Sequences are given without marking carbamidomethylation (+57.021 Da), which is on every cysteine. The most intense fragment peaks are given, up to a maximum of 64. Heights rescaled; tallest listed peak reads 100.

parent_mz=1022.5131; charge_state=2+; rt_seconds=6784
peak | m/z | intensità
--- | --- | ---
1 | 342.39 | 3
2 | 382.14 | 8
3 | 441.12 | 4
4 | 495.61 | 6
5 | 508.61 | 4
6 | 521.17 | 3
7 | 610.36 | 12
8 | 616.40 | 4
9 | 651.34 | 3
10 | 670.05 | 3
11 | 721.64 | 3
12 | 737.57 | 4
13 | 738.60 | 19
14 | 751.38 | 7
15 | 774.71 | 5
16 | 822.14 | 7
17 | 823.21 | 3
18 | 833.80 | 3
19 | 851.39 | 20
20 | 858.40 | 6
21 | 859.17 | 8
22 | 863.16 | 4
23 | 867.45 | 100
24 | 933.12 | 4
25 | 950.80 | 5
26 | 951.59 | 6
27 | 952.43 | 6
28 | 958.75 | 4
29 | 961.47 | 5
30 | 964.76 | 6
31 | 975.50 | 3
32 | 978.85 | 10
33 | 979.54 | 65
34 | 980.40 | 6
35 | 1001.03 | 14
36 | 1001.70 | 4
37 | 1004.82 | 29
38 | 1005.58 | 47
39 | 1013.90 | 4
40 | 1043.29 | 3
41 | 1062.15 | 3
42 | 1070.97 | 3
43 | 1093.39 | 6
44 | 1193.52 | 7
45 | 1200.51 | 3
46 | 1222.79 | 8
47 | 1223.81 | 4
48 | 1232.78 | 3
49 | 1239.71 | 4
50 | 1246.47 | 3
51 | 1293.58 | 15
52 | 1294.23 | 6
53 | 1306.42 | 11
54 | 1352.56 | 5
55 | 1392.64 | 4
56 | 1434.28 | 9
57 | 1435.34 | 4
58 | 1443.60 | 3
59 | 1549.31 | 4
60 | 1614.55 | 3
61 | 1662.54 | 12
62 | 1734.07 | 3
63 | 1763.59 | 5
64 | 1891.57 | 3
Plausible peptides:
- FYPEDVAEELIQDITQK[Label:13C(6)] | near certain, 99%
Molecular formula: C86[13C]6H140N20O32 | Theoretical neutral mass: 2043.0144 Da | Intensity explained: 41% | Cleavages seen: 9 of 16 | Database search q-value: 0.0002 | From protein: Ezrin (Ezr, P26040) | Protein's organism: Mus musculus | Measured neutral mass: 2043.012 Da
Labelled peaks:
| m/z | ion |
|---|---|
| 867.45 | y15(2+) |
| 851.39 | y7 |
| 738.60 | y6 |
| 1293.58 | y11 |
| 1662.54 | b14 |
| 610.36 | y5 |
| 1306.42 | b11 |
| 382.14 | y3 |
| 1222.79 | y10 |
| 822.14 | b7 |
| 1193.52 | b10 |
| 751.38 | b6 |
| 1763.59 | b15 |
| 1223.81 | y10 isotope |
| 1392.64 | y12 |
| 823.21 | b7 isotope |

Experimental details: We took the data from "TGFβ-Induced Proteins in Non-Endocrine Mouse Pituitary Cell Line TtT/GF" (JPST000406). The origin of the sample is Mus musculus. The study asks which proteins are induced by TGFβ in the mouse pituitary cell line TtT/GF, which has folliculostellate and pericyte-like properties. SILAC was used: vehicle-treated cells in light medium were mixed with heavy-labelled cells treated with TGFβ or with the TGFβ receptor I inhibitor SB431542, in three experiments, with fractionated samples measured twice. TtT/GF cells SILAC-labelled (light Arg/Lys vs 13C6 Arg/Lys); vehicle (light) mixed with TGFβ or SB431542 (heavy) samples; proteins fractionated into about 24 fractions; LC-MS/MS on LTQ Orbitrap. Recorded for this sample: strain: TtT/GF; material: cultured cells; silac mix: vehicle (light) and SB431542 TGFβ receptor I inhibitor (heavy); fraction: fraction 1. Digestion was done with trypsin. For these measurements the instrument was LTQ Orbitrap. Fragment masses are of low resolution, good to about 0.5 m/z.